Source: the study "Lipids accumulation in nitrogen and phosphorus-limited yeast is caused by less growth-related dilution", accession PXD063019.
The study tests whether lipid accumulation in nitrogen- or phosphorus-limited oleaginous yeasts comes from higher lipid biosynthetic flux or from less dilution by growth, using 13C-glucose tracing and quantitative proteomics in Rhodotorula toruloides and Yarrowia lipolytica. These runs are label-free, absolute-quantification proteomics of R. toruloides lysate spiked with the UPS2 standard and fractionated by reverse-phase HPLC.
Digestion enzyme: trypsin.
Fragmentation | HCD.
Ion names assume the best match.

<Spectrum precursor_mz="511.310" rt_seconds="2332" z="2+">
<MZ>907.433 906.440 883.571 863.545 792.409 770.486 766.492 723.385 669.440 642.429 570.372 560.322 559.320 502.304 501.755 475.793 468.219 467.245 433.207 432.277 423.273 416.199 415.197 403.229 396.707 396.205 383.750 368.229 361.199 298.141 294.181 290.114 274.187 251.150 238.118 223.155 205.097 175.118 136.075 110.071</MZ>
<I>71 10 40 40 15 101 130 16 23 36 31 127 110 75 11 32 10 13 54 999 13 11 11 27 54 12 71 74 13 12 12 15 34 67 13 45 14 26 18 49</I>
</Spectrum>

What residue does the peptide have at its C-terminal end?
K = lysine.

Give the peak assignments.
y5 (570.372), y6 (669.440), y7 (766.492), y7++ (383.750), y8 (863.545), y8++ (432.277), y9++ (475.793), b3-H2O (238.118), prec-H2O++ (502.304), int. PPV (294.181)

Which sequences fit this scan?
ASPPVGPLRK - firm